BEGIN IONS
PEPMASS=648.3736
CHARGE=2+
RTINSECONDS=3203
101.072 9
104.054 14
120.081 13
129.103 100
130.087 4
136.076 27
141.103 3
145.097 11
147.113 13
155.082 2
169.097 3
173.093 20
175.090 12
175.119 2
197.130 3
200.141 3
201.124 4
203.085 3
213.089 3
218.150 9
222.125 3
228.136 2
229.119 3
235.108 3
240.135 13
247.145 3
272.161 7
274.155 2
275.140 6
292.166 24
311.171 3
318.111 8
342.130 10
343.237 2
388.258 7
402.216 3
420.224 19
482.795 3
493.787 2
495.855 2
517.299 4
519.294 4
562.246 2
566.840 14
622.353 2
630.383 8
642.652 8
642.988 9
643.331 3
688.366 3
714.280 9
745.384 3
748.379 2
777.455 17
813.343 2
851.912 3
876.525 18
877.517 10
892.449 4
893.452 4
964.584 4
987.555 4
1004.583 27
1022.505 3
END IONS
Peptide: YKQVFIEAVAK, probability 99%
Elemental formula: C62H98N14O16; Theoretical neutral mass: 1294.7285 Da; Measured neutral mass: 1294.733 Da
Matched peaks:
y1+	147.113
y2+	218.150
y4+	388.258
y5+	517.299
y6+	630.383
y7+	777.455
y8+	876.525
y9+	1004.583
y10++	566.840
b2+	292.166
b3+	420.224
b4+	519.294
y1-H2O+	129.103
y1-NH3+	130.087
y2-H2O+	200.141
y2-NH3+	201.124
y9-NH3+	987.555
y9-H2O++	493.787
b2-H2O+	274.155
b2-NH3+	275.140
b3-H2O+	402.216
int QV	228.136
int VF	247.145
imm Q	101.072
imm F	120.081
imm Y	136.076

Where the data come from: Source organism: Homo sapiens. Sample details: treatment: SP1 motif DNA; method: label-free; reduction/alkylation: TCEP and MMTS. Cleaved with trypsin. The spectra were recorded with HCD fragmentation.